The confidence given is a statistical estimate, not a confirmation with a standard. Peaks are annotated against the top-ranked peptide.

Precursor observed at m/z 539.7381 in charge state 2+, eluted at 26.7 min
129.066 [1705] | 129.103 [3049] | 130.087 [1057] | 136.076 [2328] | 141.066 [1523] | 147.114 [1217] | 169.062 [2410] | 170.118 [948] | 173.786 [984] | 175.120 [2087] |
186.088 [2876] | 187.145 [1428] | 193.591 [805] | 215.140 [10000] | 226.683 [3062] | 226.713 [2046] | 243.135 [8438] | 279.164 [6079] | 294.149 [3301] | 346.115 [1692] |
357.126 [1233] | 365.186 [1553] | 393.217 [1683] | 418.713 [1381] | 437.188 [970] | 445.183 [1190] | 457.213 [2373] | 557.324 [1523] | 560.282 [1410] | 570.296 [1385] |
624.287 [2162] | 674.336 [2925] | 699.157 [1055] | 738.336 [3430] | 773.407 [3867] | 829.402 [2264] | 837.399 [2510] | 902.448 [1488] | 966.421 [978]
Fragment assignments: 147.114 y1, 294.149 y2, 457.213 y3, 570.296 y4, 186.088 b2, 346.115 b3, 129.103 y1-H2O, 130.087 y1-NH3, 393.217 y3-CH4SO, 169.062 b2-NH3, 437.188 internal C[Carbamidomethyl]YL, 136.076 immonium Y
Sequences that fit:
1. GQC[Carbamidomethyl]YLYM[Oxidation]K: near certain
Formula: C47H71N11O14S2; Theoretical neutral mass: 1077.4623 Da; Matched intensity: 26%; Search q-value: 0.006; From protein: Protein MAK16 homolog (MAK16, Q9BXY0); Protein positions: 59-66; Stretches of unproven order: G1-Q2

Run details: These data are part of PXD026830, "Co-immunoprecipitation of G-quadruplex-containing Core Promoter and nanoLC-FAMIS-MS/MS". Material from Homo sapiens was analysed. Sample conditions: strain: HEK293T; material: nuclear extract; extract: pull-down with biotinylated G4-containing core promoter DNA; treatment: TMPyP4; dose: 20 µM. The sample was digested using trypsin. MS/MS on Orbitrap Exploris 480, fragmentation by HCD.